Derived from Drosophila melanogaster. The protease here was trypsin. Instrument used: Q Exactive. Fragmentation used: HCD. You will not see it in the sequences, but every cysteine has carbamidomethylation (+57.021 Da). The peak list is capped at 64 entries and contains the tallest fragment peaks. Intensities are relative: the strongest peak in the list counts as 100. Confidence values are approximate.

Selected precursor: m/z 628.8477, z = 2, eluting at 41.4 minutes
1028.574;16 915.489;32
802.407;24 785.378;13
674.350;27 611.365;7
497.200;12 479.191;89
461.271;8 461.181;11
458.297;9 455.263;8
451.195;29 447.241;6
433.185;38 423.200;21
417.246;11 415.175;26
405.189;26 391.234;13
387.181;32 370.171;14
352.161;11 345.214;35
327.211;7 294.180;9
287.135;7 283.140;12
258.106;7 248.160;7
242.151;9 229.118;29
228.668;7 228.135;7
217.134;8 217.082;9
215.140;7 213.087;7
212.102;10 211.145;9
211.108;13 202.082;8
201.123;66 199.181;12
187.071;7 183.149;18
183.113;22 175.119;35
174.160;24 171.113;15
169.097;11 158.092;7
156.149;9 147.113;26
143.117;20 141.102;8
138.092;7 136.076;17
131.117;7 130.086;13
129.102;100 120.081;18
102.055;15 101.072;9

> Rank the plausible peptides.
EVILQQEIER
Reliability: 99%
Not ruled out: none

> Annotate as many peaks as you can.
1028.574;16 [y8] 915.489;32 [y7]
802.407;24 [y6] 785.378;13 [y6-NH3]
674.350;27 [y5] 611.365;7 [unassigned]
497.200;12 [unassigned] 479.191;89 [unassigned]
461.271;8 [unassigned] 461.181;11 [unassigned]
458.297;9 [unassigned] 455.263;8 [unassigned]
451.195;29 [unassigned] 447.241;6 [unassigned]
433.185;38 [unassigned] 423.200;21 [unassigned]
417.246;11 [y3] 415.175;26 [unassigned]
405.189;26 [unassigned] 391.234;13 [unassigned]
387.181;32 [unassigned] 370.171;14 [unassigned]
352.161;11 [unassigned] 345.214;35 [unassigned]
327.211;7 [unassigned] 294.180;9 [unassigned]
287.135;7 [y2-NH3] 283.140;12 [unassigned]
258.106;7 [unassigned] 248.160;7 [unassigned]
242.151;9 [unassigned] 229.118;29 [b2]
228.668;7 [unassigned] 228.135;7 [unassigned]
217.134;8 [unassigned] 217.082;9 [unassigned]
215.140;7 [unassigned] 213.087;7 [unassigned]
212.102;10 [unassigned] 211.145;9 [unassigned]
211.108;13 [b2-H2O] 202.082;8 [unassigned]
201.123;66 [a2] 199.181;12 [unassigned]
187.071;7 [unassigned] 183.149;18 [unassigned]
183.113;22 [unassigned] 175.119;35 [y1]
174.160;24 [unassigned] 171.113;15 [unassigned]
169.097;11 [unassigned] 158.092;7 [y1-NH3]
156.149;9 [unassigned] 147.113;26 [unassigned]
143.117;20 [unassigned] 141.102;8 [unassigned]
138.092;7 [unassigned] 136.076;17 [unassigned]
131.117;7 [unassigned] 130.086;13 [unassigned]
129.102;100 [unassigned] 120.081;18 [unassigned]
102.055;15 [a1] 101.072;9 [immonium Q]

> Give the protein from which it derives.
Short stop, isoform H (shot, A1Z9J3), residues 445 to 454.

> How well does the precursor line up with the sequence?
From the calculated m/z, 628.8459, an error of +2.9 ppm follows.